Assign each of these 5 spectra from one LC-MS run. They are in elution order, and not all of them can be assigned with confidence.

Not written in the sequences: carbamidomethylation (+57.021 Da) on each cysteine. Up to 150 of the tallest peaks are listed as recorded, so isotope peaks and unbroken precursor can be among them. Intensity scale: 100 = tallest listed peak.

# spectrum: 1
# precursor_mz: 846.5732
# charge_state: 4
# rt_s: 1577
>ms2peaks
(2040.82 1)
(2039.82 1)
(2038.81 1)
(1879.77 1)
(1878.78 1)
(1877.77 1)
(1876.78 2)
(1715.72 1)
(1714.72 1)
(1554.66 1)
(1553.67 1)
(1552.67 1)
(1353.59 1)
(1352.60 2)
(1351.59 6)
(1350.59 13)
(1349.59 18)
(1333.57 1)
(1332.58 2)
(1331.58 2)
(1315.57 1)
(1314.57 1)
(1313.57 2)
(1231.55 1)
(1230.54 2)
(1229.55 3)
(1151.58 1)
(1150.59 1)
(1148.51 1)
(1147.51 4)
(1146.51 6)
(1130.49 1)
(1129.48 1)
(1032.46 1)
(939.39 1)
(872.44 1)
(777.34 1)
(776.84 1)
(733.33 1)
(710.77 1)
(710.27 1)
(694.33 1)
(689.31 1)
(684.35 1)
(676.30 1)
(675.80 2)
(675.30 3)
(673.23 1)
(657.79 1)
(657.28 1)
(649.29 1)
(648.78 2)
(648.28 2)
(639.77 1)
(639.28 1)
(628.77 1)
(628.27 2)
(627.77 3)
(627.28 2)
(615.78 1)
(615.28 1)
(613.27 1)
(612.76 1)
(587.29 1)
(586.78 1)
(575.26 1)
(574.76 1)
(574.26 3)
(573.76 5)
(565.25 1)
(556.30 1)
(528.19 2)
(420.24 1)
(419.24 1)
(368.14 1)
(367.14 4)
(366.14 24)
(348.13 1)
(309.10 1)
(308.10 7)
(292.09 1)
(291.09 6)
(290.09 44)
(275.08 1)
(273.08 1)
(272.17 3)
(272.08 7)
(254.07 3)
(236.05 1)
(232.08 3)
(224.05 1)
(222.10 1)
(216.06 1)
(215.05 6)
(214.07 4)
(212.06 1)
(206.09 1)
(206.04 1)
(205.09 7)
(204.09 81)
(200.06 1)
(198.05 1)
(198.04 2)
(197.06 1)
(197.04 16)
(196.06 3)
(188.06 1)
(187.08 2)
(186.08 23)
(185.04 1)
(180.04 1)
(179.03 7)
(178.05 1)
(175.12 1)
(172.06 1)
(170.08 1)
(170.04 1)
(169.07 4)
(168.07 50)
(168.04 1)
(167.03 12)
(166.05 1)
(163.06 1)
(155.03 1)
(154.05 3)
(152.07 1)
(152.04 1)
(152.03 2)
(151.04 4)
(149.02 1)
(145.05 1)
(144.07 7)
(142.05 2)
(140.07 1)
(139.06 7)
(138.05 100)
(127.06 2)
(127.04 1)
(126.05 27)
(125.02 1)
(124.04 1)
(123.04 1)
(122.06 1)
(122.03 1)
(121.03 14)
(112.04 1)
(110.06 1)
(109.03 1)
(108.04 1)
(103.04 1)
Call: N(+2236.76)CSTQHFPR [0.90]
Precursor mass error: -0.7 ppm; Explained intensity: 69%; Bonds covered: 4 of 8; Protein: Histidine-rich glycoprotein (Hrg, Q9ESB3); Observed mass: 3382.264 Da
Matched peaks: ox HexNAc fragment = 138.05, ox HexNAc fragment isotope = 139.06, ox HexNAc fragment = 144.07, ox HexNAc-2H2O = 168.07, ox HexNAc-2H2O isotope = 169.07, ox HexNAc-H2O = 186.08, ox HexNAc-H2O isotope = 187.08, ox HexNAc = 204.09, ox HexNAc isotope = 205.09, ox HexNAc 2nd isotope = 206.09, y2+ = 272.17, ox NeuGc-H2O = 290.09, ox NeuGc-H2O isotope = 291.09, ox NeuGc-H2O 2nd isotope = 292.09, ox NeuGc = 308.10, ox NeuGc isotope = 309.10, ox HexHexNAc = 366.14, ox HexHexNAc isotope = 367.14, ox HexHexNAc 2nd isotope = 368.14, y3+ = 419.24, y3+ isotope = 420.24, ox Hex2HexNAc = 528.19, y4+ = 556.30, Y0++ = 573.76, Y0++ isotope = 574.26, Y0++ 2nd isotope = 574.76, Y0++ 3rd isotope = 575.26, Y1++ = 675.30, Y1++ isotope = 675.80, Y1++ 2nd isotope = 676.30, y7+ = 872.44, Y0+ = 1146.51, Y0+ isotope = 1147.51, Y0+ 2nd isotope = 1148.51, Y1+ = 1349.59, Y1+ isotope = 1350.59, Y1+ 2nd isotope = 1351.59, Y1+ 3rd isotope = 1352.60, Y2+ = 1552.67, Y2+ isotope = 1553.67, Y4+ = 1876.78, Y4+ isotope = 1877.77, Y4+ 2nd isotope = 1878.78, Y5+ = 2038.81, Y5+ isotope = 2039.82, Y5+ 2nd isotope = 2040.82

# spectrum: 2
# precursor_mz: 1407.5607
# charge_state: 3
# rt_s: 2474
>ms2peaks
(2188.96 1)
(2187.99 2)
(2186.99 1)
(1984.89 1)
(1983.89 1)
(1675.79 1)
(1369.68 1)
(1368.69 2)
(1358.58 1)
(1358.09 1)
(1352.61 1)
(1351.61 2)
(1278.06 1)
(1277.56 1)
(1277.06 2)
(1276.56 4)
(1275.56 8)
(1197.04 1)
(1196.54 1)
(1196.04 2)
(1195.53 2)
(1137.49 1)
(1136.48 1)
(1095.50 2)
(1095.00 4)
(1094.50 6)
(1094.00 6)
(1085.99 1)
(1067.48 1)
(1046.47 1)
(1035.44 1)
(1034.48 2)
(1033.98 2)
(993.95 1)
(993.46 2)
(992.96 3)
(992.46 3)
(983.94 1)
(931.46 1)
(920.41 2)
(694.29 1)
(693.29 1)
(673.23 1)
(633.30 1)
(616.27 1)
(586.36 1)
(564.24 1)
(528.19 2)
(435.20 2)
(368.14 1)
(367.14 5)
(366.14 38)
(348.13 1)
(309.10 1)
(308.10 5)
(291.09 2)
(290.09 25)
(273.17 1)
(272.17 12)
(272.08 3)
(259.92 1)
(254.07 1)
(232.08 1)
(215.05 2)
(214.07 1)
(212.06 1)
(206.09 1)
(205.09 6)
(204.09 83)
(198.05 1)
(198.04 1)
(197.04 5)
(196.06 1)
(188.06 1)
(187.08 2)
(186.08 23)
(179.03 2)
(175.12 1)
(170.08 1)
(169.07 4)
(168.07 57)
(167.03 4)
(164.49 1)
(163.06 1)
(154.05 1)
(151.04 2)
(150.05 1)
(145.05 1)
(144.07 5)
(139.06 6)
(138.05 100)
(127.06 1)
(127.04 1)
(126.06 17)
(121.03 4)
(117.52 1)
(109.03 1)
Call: GSNFN(+2236.76)ISKTDNIEECQK [0.90]
Precursor mass error: -0.6 ppm; Explained intensity: 80%; Bonds covered: 7 of 16; Protein: Plasma kallikrein (Klkb1, P26262); Observed mass: 4219.660 Da
Matched peaks: ox HexNAc fragment = 138.05, ox HexNAc fragment isotope = 139.06, ox HexNAc fragment = 144.07, ox HexNAc-2H2O = 168.07, ox HexNAc-2H2O isotope = 169.07, ox HexNAc-H2O = 186.08, ox HexNAc-H2O isotope = 187.08, ox HexNAc = 204.09, ox HexNAc isotope = 205.09, ox HexNAc 2nd isotope = 206.09, ox NeuGc-H2O = 290.09, ox NeuGc-H2O isotope = 291.09, ox NeuGc = 308.10, ox NeuGc isotope = 309.10, ox HexHexNAc = 366.14, ox HexHexNAc isotope = 367.14, ox HexHexNAc 2nd isotope = 368.14, y3+ = 435.20, ox Hex2HexNAc = 528.19, y4+ = 564.24, y5+ = 693.29, y5+ isotope = 694.29, y7+ = 920.41, b9-H2O+ = 931.46, Y0++ = 992.46, Y0++ isotope = 992.96, Y0++ 2nd isotope = 993.46, Y0++ 3rd isotope = 993.95, y8+ = 1035.44, Y1++ = 1094.00, Y1++ isotope = 1094.50, Y1++ 2nd isotope = 1095.00, Y1++ 3rd isotope = 1095.50, y9+ = 1136.48, y9+ isotope = 1137.49, Y2++ = 1195.53, Y2++ isotope = 1196.04, Y2++ 2nd isotope = 1196.54, Y2++ 3rd isotope = 1197.04, y11+ = 1351.61, y11+ isotope = 1352.61, Y1+ = 2186.99, Y1+ isotope = 2187.99

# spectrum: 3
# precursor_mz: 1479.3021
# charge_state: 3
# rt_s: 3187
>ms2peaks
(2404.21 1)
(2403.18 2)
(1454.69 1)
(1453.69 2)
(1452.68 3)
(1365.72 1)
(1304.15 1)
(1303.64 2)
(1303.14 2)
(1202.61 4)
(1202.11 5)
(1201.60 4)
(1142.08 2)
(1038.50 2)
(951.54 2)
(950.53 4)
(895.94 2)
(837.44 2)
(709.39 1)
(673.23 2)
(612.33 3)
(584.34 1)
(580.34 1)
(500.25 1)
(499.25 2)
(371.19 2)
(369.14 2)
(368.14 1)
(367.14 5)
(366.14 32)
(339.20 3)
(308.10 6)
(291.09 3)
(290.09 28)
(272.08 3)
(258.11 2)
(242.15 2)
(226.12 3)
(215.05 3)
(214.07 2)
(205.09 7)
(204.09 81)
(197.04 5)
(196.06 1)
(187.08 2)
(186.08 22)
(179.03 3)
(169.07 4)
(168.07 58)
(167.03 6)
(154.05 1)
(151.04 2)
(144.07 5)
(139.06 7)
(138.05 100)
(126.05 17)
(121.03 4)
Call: LQEGALPQLPPGYPPHSGAN(+2236.76)R [0.90]
Precursor mass error: -0.2 ppm; Explained intensity: 86%; Bonds covered: 7 of 20; Protein: Histidine-rich glycoprotein (Hrg, Q9ESB3); Observed mass: 4434.884 Da
Matched peaks: ox HexNAc fragment = 138.05, ox HexNAc fragment isotope = 139.06, ox HexNAc fragment = 144.07, ox HexNAc-2H2O = 168.07, ox HexNAc-2H2O isotope = 169.07, ox HexNAc-H2O = 186.08, ox HexNAc-H2O isotope = 187.08, ox HexNAc = 204.09, ox HexNAc isotope = 205.09, PQ internal = 226.12, b2+ = 242.15, QE internal = 258.11, ox NeuGc-H2O = 290.09, ox NeuGc-H2O isotope = 291.09, ox NeuGc = 308.10, LPQ internal = 339.20, ox HexHexNAc = 366.14, ox HexHexNAc isotope = 367.14, ox HexHexNAc 2nd isotope = 368.14, b3+ = 371.19, b5+ = 499.25, b5+ isotope = 500.25, a6+ = 584.34, b6+ = 612.33, b7+ = 709.39, b8+ = 837.44, b9+ = 950.53, b9+ isotope = 951.54, Y1++ = 1201.60, Y1++ isotope = 1202.11, Y1++ 2nd isotope = 1202.61, Y2++ = 1303.14, Y2++ isotope = 1303.64, Y2++ 2nd isotope = 1304.15

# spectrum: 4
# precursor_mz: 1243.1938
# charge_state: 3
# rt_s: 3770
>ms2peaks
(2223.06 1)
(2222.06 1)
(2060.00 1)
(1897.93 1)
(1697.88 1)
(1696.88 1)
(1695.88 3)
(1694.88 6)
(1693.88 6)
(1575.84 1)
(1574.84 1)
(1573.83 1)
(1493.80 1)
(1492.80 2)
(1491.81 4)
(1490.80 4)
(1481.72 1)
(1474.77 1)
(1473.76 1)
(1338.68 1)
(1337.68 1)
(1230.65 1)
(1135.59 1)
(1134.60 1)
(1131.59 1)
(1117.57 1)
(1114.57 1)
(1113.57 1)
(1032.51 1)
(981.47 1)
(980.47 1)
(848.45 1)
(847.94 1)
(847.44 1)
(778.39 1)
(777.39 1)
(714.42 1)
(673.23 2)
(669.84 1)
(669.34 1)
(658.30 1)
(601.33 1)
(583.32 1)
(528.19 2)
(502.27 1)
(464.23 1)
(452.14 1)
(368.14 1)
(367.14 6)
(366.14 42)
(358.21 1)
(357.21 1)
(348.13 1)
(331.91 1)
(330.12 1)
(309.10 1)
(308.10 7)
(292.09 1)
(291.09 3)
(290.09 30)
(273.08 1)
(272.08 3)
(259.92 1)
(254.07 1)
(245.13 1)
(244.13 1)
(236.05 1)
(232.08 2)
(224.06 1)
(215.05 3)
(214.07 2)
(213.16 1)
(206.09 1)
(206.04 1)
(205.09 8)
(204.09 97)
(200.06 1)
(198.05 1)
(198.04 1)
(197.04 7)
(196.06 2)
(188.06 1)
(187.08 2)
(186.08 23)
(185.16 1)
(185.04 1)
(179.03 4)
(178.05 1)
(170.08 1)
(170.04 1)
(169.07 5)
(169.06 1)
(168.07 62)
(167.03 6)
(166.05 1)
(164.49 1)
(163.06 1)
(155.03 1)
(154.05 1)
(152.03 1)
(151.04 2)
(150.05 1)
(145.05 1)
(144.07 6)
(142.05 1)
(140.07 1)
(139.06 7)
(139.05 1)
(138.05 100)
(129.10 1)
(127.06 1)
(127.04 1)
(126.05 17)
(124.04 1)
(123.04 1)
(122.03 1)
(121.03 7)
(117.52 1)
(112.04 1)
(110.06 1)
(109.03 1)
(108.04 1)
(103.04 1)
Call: no reliable match
Observed mass: 3726.560 Da

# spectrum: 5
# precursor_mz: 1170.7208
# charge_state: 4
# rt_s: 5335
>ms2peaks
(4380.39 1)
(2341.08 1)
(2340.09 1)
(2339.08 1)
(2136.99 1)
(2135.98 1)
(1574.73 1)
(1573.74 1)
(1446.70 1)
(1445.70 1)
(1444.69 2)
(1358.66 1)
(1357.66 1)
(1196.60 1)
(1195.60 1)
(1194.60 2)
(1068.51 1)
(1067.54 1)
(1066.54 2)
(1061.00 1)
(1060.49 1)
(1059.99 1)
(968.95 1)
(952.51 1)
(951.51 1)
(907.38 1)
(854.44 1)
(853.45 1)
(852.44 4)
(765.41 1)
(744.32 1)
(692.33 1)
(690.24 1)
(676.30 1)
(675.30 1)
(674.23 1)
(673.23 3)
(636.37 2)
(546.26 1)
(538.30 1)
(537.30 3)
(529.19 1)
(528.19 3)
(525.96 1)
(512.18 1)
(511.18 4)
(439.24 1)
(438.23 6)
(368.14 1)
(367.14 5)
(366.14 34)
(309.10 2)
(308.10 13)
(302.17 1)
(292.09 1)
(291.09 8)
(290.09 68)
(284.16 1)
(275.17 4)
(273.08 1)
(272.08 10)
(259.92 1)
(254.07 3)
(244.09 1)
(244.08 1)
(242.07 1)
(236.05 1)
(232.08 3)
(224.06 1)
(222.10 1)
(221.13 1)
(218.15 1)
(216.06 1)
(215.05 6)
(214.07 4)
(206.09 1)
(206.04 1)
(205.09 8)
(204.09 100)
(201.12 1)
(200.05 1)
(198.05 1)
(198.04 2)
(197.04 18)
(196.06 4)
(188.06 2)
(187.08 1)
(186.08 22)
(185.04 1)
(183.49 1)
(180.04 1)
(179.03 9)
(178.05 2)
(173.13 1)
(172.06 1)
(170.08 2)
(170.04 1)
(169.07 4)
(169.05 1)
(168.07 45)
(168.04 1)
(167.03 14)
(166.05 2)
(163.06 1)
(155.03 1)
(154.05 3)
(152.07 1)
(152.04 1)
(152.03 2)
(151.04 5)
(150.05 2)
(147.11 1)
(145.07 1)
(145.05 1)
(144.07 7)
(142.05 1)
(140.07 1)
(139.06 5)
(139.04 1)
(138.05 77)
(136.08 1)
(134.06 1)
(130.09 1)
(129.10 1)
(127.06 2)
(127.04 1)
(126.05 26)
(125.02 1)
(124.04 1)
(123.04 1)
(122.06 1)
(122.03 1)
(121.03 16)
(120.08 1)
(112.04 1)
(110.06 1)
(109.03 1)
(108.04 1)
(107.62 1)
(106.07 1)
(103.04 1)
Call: no reliable match
Observed mass: 4678.854 Da

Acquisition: The sample is from Mus musculus. The sample: strain: CD1; material: plasma; extract: heparin-bound fraction; health: normal pancreas. Proteins were digested with trypsin. MS used: Q Exactive.